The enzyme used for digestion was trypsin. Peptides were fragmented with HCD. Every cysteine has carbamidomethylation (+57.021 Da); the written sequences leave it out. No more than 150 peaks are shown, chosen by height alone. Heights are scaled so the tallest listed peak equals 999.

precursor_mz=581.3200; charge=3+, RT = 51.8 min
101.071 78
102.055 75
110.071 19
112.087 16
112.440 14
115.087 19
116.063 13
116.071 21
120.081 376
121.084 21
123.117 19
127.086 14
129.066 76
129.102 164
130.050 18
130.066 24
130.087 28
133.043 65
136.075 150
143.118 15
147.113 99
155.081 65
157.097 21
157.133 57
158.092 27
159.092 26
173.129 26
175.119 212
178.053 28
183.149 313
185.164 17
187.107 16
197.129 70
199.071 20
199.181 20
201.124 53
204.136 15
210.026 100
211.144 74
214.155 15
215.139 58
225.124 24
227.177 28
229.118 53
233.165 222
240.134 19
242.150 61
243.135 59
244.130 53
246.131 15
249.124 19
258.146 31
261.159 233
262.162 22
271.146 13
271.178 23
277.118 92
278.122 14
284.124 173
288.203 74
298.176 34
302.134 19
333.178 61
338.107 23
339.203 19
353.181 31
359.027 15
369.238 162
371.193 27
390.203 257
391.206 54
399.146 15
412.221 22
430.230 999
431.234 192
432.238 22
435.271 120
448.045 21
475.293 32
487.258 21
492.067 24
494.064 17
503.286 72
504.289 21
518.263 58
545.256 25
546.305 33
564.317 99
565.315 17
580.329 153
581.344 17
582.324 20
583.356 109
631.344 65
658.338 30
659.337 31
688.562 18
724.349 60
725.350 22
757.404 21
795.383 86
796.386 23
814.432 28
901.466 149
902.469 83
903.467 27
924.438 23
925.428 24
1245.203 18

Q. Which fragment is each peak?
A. Q immonium = 101.07, E immonium = 102.06, F immonium = 120.08, F immonium 13C = 121.08, internal PG-CO = 127.09, y1-H2O = 129.10, y2-NH3 2+ = 130.07, y1-NH3 = 130.09, y1 = 147.11, internal PG = 155.08, internal GV = 157.10, internal IS-CO = 173.13, internal PI-CO = 183.15, internal IS = 201.12, internal PI = 211.14, internal IQ-CO = 214.16, internal EI-CO = 215.14, internal EI-H2O = 225.12, internal LD = 229.12, a2 = 233.17, internal IQ = 242.15, internal EI = 243.14, internal SGV = 244.13, internal FE-CO = 249.12, y2-H2O = 258.15, b2 = 261.16, b2 13C = 262.16, internal FE = 277.12, internal FE 13C = 278.12, internal PGE = 284.12, internal PIS = 298.18, y3 = 333.18, internal IQP = 339.20, internal EIQ-H2O = 353.18, internal EIQ = 371.19, b3 = 390.20, b3 13C = 391.21, y4-H2O = 412.22, y4 = 430.23, y4 13C = 431.23, y4 13C2 = 432.24, a4 = 475.29, b4 = 503.29, b4 13C = 504.29, internal FEIQ = 518.26, y5 = 545.26, b5 = 631.34, y6 = 658.34, y7 = 757.40, y8 = 814.43, y9 = 901.47, y9 13C = 902.47, y9 13C2 = 903.47

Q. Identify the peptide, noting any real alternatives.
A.
* IFEIQPISGVLDPGEK (prob. 99%)

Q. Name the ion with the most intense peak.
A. Ion: y4. m/z: 430.230. Corresponds to the last 4 residues (PGEK), charge 1+.

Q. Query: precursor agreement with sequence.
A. Since the calculated m/z is 581.3172, the error works out to +4.8 ppm.